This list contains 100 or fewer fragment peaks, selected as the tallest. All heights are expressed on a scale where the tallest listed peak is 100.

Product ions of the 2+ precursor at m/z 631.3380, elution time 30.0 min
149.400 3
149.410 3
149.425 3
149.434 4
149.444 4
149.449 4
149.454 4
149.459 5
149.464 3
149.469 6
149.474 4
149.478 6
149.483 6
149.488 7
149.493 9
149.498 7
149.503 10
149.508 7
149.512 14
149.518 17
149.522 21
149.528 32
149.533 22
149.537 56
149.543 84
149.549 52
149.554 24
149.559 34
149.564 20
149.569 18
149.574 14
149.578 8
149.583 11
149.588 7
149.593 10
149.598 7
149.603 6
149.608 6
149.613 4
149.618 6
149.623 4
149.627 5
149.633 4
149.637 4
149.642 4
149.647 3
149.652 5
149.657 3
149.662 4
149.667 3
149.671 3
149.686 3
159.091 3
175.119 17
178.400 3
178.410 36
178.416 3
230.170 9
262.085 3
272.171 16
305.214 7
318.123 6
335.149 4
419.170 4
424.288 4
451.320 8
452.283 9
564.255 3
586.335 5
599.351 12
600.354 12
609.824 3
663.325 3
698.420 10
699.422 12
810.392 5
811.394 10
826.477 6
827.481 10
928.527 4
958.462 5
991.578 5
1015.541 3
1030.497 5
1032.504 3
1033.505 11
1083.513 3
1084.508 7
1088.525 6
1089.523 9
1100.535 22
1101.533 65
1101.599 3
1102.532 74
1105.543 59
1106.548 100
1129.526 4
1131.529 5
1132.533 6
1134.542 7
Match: (+304.21)-FFVQTC(+57.02)R
Confidence in the match: 70%
Measured neutral mass: 1260.661 Da
Fragment matches:
- y(1), 175.12
- cleaved tag, 305.21
- y(2)-17, 318.12
- y(2), 335.15
- y(3)-17, 419.17
- a(1), 424.29
- b(1), 452.28
- y(4), 564.26
- b(2), 599.35
- y(5), 663.33
- b(3), 698.42
- y(6), 810.39
- b(4), 826.48

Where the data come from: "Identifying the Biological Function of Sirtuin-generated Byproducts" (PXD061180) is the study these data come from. Species: Homo sapiens. Sample conditions: strain: HCT116; material: cell lysate; extract: soluble fraction after 48-58 °C heat gradient; multiplexed treatments: water control, O-acetyl-ADP-ribose, ADP-ribose, nicotinamide, NAD, AMP (1 mM each). Proteins were proteolysed with trypsin. Which instrument and fragmentation? Orbitrap Fusion Lumos and HCD.